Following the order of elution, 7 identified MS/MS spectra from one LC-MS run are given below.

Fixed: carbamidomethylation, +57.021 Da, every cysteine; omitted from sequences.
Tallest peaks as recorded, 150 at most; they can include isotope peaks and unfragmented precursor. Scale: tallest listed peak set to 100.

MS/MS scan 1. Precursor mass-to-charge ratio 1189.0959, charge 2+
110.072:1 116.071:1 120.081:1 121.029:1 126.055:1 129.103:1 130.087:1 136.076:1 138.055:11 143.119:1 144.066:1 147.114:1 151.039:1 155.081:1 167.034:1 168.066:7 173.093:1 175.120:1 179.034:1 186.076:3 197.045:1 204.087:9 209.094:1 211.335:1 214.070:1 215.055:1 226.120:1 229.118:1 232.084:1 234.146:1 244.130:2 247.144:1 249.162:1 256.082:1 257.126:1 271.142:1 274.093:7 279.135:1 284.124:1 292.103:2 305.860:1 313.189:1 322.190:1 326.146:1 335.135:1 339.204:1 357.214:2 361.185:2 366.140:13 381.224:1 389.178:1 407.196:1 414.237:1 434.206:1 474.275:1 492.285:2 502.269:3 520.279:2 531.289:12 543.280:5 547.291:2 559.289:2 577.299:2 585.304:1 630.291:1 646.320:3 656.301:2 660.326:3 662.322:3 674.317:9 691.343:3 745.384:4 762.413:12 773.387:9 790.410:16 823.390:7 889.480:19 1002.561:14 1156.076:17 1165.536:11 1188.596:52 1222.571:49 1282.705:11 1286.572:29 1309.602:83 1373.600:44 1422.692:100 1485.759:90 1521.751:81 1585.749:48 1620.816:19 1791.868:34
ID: KDLYGNVVLSGGTTM(ox)YEGIGER at M+2
ID confidence: 0.99
Modified residues: oxidation on M15; Protein match: Actin (ACT1, P53476); Position in protein: 292-313; Protein's organism: Toxoplasma gondii
Annotated peaks:
ion	m/z
imm(Y)	136.076
y1	175.120
b2-H2O	226.120
b2	244.130
GNV internal	271.142
NVV internal	313.189
YGN internal	335.135
b3-H2O	339.204
b3	357.214
y3	361.185
YGNV internal	434.206
y4	474.275
a4	492.285
b4-H2O	502.269
b4	520.279
y5	531.289
b5-H2O	559.289
b5	577.299
y6	660.326
b6-NH3	674.317
b6	691.343
a7	762.413
b7-NH3	773.387
b7	790.410
y7	823.390
b8	889.480
b9	1002.561
y12-CH4SO	1222.571
y12	1286.572
y13-CH4SO	1309.602
y13	1373.600
y14-CH4SO	1422.692
y15-CH4SO	1521.751
y15	1585.749
y16-CH4SO	1620.816

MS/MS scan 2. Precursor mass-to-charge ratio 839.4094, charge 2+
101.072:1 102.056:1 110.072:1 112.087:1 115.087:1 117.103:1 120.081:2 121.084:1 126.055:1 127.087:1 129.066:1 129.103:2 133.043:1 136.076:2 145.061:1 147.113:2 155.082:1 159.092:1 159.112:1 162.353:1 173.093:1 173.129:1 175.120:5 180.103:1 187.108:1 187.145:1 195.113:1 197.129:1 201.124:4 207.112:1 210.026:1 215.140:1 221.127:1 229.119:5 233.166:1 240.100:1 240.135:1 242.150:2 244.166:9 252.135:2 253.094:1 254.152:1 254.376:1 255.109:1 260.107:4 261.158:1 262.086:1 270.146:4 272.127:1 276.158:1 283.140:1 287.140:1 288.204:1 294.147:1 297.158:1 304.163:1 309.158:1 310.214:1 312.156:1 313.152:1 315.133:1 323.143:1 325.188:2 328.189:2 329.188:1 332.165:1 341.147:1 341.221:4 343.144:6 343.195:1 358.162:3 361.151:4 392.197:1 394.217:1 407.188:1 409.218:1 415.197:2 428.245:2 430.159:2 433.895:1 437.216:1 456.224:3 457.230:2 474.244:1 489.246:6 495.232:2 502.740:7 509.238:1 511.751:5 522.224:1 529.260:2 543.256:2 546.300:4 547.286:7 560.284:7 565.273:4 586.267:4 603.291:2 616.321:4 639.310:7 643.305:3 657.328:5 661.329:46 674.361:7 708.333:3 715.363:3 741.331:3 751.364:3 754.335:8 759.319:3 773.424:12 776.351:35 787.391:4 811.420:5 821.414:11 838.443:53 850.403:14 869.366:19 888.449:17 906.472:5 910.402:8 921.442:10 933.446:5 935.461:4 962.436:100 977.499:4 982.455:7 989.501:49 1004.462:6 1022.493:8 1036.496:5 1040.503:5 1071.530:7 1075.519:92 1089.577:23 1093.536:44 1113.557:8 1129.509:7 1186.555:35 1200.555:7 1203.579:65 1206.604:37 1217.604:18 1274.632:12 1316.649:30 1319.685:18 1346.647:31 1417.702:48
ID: VCTLQLWDTAGQER at M+1
ID confidence: 0.99
Modified residues: only the fixed ones; Protein match: Ras family domain-containing protein (BN1205_002720, B6KHC8); Position in protein: 541-554; Protein's organism: Toxoplasma gondii
Annotated peaks:
ion	m/z
imm(Q)	101.072
imm(E)	102.056
imm(R-NH3)	112.087
AG internal	129.066
imm(C(cam))	133.043
TA-H2O internal	155.082
imm(W)	159.092
TA internal	173.093
y1	175.120
TL-CO internal	187.145
TL-H2O internal	197.129
TL internal	215.140
LQ internal	242.150
b2	260.107
CT internal	262.086
y2-NH3	287.140
y2	304.163
GQE internal	315.133
b3-H2O	343.144
b3	361.151
y3-NH3	415.197
b4-H2O	456.224
b4-H2O isotope	457.230
b4	474.244
y4	489.246
y9-H2O²⁺	529.260
y5-NH3	543.256
y5	560.284
y6-H2O	643.305
y6	661.329
y7-NH3	759.319
y7	776.351
y8	962.436
y9	1075.519
y10-NH3	1186.555
y10	1203.579
y11	1316.649
y12	1417.702

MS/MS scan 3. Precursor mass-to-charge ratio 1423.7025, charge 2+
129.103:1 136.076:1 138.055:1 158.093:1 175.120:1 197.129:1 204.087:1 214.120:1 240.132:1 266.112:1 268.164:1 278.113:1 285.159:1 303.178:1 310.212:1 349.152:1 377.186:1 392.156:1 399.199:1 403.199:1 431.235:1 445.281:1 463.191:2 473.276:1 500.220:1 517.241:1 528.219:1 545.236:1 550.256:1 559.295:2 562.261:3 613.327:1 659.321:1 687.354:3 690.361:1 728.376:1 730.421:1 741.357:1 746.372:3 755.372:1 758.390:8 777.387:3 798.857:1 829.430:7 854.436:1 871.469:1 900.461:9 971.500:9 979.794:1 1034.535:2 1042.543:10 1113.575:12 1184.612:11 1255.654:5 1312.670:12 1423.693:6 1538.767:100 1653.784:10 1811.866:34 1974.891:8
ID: VNYNAPVLYGTDPEGAAAAAAAAQQQQR at M+1
ID confidence: 0.99
Modified residues: none; Protein match: ATP-binding cassette sub-family F member 1 (BN1205_010090, A0A0F7URF8); Position in protein: 154-181; Protein's organism: Toxoplasma gondii
Annotated peaks:
ion	m/z
imm(Y)	136.076
y1-NH3	158.093
y1	175.120
PV internal	197.129
b2	214.120
APV internal	268.164
NY internal	278.113
y2	303.178
PVL internal	310.212
YNA internal	349.152
b3	377.186
NYN internal	392.156
AAQQ internal	399.199
y3	431.235
NYNA internal	463.191
PVLY internal	473.276
b5-NH3	545.236
y4	559.295
b5	562.261
b6	659.321
y5	687.354
b7-NH3	741.357
b7	758.390
y7	829.430
b8-NH3	854.436
b8	871.469
y8	900.461
y9	971.500
b9	1034.535
y10	1042.543
y11	1113.575
y12	1184.612
y13	1255.654
y14	1312.670
y16	1538.767
y17	1653.784
y19	1811.866

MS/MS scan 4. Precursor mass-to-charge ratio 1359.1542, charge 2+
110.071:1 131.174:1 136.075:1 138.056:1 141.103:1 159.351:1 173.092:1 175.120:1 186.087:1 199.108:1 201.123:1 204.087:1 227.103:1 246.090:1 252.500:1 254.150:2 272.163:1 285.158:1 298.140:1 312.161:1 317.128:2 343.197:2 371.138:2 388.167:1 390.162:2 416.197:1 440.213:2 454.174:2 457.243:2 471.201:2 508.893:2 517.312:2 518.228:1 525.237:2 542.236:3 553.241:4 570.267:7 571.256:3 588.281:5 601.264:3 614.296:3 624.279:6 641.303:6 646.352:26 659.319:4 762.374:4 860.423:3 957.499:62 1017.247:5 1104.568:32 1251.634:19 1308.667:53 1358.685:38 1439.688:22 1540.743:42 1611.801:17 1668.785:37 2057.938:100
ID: ATVANMAPEYGATMGFFPVDEQTLR at M+1
ID confidence: 0.99
Modified residues: none; Protein match: aconitate hydratase (BN1205_067770, B9Q836); Position in protein: 453-477; Protein's organism: Toxoplasma gondii
Annotated peaks:
ion	m/z
imm(Y)	136.075
b2	173.092
y1	175.120
AN internal	186.087
PE-CO internal	199.108
TV internal	201.123
PE internal	227.103
NM internal	246.090
b3-H2O	254.150
b3	272.163
VAN internal	285.158
APE internal	298.140
ANM internal	317.128
b4	343.197
ANMA internal	388.167
VANM internal	416.197
b5-NH3	440.213
b5	457.243
y4	517.312
PEYGA internal	518.228
b6-H2O	570.267
b6-NH3	571.256
b6	588.281
b7-H2O	641.303
y5	646.352
b7	659.319
y13-NH3²⁺	762.374
y8	957.499
y9	1104.568
y10	1251.634
y11	1308.667
y12	1439.688
y13	1540.743
y14	1611.801
y15	1668.785
y18	2057.938

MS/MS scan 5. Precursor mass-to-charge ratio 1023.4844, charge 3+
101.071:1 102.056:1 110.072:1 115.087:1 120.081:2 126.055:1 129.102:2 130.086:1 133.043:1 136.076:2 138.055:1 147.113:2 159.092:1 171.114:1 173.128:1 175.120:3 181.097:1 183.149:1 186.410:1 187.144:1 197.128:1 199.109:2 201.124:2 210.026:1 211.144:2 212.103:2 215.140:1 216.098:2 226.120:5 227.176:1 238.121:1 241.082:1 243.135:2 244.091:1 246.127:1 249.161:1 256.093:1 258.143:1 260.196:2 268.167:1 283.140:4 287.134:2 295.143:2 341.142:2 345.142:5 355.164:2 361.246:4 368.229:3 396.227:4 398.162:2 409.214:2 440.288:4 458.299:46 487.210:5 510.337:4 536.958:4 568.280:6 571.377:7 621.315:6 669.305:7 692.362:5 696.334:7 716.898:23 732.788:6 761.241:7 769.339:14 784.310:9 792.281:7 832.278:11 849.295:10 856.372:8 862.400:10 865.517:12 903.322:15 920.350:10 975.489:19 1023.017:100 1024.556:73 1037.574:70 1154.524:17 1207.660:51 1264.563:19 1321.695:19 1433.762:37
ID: QSACSEDAAQTLEEDPQGLGDFFLPTLK at M+1
ID confidence: 0.90
Modified residues: only the fixed ones
Annotated peaks:
ion	m/z
a1	101.071
imm(E)	102.056
imm(F)	120.081
y1-H2O	129.102
y1-NH3	130.086
imm(C(cam))	133.043
y1	147.113
GL internal	171.114
PT-H2O internal	181.097
LP-CO internal	183.149
TL-CO internal	187.144
TL-H2O internal	197.128
PT internal	199.109
LP internal	211.144
TL internal	215.140
b2	216.098
PQ internal	226.120
LE internal	243.135
y2	260.196
PQG internal	283.140
b3	287.134
FF internal	295.143
DPQ internal	341.142
y3	361.246
PQGL internal	396.227
y4-H2O	440.288
y4	458.299
y5	571.377
y13²⁺	716.898
b7-NH3	761.241
b8-NH3	832.278
b8	849.295
y7	865.517
b9-NH3	903.322
b9	920.350
y9	1037.574
y11	1207.660

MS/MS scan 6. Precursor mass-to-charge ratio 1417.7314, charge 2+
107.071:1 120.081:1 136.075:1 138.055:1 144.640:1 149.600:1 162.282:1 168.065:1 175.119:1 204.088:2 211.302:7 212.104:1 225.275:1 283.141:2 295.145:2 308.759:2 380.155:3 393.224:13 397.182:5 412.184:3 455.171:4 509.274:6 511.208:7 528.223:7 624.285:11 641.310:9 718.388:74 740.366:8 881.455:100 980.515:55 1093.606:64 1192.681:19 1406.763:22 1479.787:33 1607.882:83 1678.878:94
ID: FFCTNVASGGLAGASSLVIVYPLDFAR at M+2
ID confidence: 0.85
Runners-up: none of these - 0.15
Modified residues: only the fixed ones; Protein match: ADP/ATP translocase (BN1205_001930, B9PRA8); Position in protein: 129-155; Protein's organism: Toxoplasma gondii
Annotated peaks:
ion	m/z
imm(F)	120.081
imm(Y)	136.075
y1	175.119
b2	295.145
y3	393.224
b3	455.171
y6	718.388
y7	881.455
y8	980.515
y9	1093.606
y10	1192.681
y15	1607.882

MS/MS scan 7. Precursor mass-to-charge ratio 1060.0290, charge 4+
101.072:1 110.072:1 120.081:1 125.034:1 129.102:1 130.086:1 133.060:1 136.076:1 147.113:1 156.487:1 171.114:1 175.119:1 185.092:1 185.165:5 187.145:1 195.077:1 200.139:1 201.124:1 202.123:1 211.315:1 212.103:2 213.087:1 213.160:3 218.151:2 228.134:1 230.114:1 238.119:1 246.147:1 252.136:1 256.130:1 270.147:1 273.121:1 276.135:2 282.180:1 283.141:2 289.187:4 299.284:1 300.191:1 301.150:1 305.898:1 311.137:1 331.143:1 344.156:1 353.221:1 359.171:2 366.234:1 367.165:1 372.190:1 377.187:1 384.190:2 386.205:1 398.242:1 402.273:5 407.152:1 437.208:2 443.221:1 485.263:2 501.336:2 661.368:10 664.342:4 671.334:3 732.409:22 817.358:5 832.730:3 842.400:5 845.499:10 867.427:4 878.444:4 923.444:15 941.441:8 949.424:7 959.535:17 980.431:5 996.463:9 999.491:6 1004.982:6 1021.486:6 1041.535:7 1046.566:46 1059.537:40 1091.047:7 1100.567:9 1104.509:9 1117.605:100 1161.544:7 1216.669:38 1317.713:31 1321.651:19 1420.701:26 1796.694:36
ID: VISANADAYYNHLGLNEYYFQTATAQTVASNLACVIAAK at M+1
ID confidence: 0.85
Runners-up: none of these - 0.15
Modified residues: only the fixed ones
Annotated peaks:
ion	m/z
imm(Q)	101.072
imm(H)	110.072
imm(F)	120.081
y1-H2O	129.102
y1-NH3	130.086
imm(Y)	136.076
y1	147.113
LG internal	171.114
a2	185.165
y2-H2O	200.139
y2-NH3	201.124
QT-H2O internal	212.103
b2	213.160
y2	218.151
LN internal	228.134
QT internal	230.114
SAN internal	273.121
FQ internal	276.135
b3-H2O	282.180
QTA-H2O internal	283.141
y3	289.187
b3	300.191
QTA internal	301.150
YF internal	311.137
ACV internal	331.143
SANA internal	344.156
b4-H2O	353.221
ATAQ internal	372.190
ISAN internal	386.205
LGLN internal	398.242
y4	402.273
b5	485.263
y5	501.336
y6	661.368
b7	671.334
y7	732.409
y8	845.499
b17²⁺	923.444
y9	959.535
b18-NH3²⁺	996.463
b18²⁺	1004.982
y10	1046.566
y11-NH3	1100.567
y11	1117.605
y12	1216.669
y13	1317.713

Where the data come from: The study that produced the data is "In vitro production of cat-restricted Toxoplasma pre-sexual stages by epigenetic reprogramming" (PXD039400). The study covers Homo sapiens and Toxoplasma gondii RH. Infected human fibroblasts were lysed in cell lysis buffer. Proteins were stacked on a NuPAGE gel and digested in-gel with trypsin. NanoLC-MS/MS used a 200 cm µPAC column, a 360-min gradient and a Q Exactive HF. The sample: strain: RH AP2XII-1 mAID / AP2XI-2 mAID; material: infected human foreskin fibroblast cells; genotype: AP2XII-1 and AP2XI-2 conditional double knockdown (auxin-inducible degron); treatment: indole-3-acetic acid (AP2 depletion); time: 48 h; medium: DMEM with 10% fetal bovine serum. Enzyme used for proteolysis: trypsin. Analysis was carried out on Q Exactive HF.